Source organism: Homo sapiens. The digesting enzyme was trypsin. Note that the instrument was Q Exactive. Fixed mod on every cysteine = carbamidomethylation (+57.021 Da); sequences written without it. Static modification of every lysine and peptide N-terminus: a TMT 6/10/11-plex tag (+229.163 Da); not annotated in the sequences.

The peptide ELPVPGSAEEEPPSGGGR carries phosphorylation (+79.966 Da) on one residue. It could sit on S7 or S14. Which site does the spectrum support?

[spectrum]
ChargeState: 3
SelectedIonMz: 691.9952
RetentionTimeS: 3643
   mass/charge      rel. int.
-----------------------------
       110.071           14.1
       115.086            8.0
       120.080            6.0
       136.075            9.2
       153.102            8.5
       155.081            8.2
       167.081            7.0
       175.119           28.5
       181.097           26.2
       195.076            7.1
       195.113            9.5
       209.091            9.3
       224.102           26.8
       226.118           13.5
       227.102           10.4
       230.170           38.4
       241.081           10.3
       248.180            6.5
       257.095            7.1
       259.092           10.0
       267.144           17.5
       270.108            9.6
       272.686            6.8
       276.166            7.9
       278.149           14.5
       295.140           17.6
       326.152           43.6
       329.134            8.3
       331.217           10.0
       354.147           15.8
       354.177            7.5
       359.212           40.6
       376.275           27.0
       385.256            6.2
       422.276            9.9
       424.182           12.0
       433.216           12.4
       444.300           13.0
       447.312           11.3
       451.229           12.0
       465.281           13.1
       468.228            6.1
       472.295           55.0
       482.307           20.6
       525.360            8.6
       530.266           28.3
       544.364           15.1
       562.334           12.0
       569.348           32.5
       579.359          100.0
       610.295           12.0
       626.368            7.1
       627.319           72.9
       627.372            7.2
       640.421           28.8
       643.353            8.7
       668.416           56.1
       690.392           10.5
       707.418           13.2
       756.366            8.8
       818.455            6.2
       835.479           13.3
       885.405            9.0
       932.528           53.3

The observation of y_5 at 433.216, y_6 at 530.266 and y_7 at 627.319 is consistent with S7 and inconsistent with S14. S7 is the site: ELPVPGS[Phospho]AEEEPPSGGGR.

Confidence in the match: 99%
Peaks accounted for: 175.119 y_1, 433.216 y_5, 530.266 y_6, 627.319 y_7, 756.366 y_8, 885.405 y_9, 359.212 b_1, 472.295 b_2, 569.348 b_3, 668.416 b_4, 610.295 y_7-NH3, 331.217 a_1, 444.300 a_2, 640.421 a_4, 230.170 cleaved tag